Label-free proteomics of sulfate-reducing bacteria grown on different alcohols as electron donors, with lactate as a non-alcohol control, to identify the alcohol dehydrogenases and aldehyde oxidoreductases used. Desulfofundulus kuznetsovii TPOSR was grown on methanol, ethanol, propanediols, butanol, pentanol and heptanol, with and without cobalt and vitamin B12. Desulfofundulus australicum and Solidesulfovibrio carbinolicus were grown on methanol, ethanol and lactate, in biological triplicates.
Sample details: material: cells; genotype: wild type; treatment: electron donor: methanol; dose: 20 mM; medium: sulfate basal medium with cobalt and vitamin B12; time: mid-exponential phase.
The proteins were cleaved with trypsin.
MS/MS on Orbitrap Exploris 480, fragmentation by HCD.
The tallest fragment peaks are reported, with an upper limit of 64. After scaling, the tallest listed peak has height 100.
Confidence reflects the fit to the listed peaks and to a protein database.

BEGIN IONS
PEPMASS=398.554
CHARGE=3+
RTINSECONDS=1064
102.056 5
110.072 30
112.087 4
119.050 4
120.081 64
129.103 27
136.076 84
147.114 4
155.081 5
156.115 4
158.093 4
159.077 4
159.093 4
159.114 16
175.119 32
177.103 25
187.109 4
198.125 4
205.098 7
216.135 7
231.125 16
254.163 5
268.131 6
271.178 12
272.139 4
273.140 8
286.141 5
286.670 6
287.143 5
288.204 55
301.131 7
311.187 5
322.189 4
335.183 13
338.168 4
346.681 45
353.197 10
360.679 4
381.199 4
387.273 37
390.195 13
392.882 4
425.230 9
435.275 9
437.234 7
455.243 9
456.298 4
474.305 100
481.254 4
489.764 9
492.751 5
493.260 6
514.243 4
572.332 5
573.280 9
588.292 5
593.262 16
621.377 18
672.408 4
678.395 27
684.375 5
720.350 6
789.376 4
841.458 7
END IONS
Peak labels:
- y1+, 175.12
- y2+, 288.20
- y3+, 387.27
- y4+, 474.31
- y5+, 621.38
- y6+, 678.40
- y7+, 841.46
- y8++, 489.76
- b2+, 216.14
- b3+, 353.20
- b3++, 177.10
- b5+, 573.28
- b5++, 287.14
- b6+, 720.35
- b6++, 360.68
- y1-NH3+, 158.09
- y2-NH3+, 271.18
- y4-H2O+, 456.30
- y8-NH3++, 481.25
- b2-H2O+, 198.13
- b3-H2O+, 335.18
- b7-H2O+, 789.38
- parent-NH3+++, 392.88
- int SV-CO, 159.11
- int SV, 187.11
- int GF, 205.10
- int HY, 301.13
- Imm-H, 110.07
- Imm-R-NH3, 112.09
- Imm-F, 120.08
- Imm-Y, 136.08
Putative peptide: SKHYGFSVLR - 0.99
Molecular formula: C55H84N16O14
Monoisotopic mass: 1192.6353 Da
Explained intensity: 70%
Bonds covered: 8 of 9
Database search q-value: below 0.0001
Protein: Peptidase M16 (C3Y92_01585, A0A4P6HFW0)
Protein positions: 2-11
Precursor neutral mass: 1192.640 Da
Probable second peptide in the scan: RPGNYQATEHLFR/4 at m/z 397.96, with b2+ 254.16, b3+ 311.19, y2+ 322.19, b4+ 425.23, y3+ 435.28, y4+ 572.33, b5+ 588.29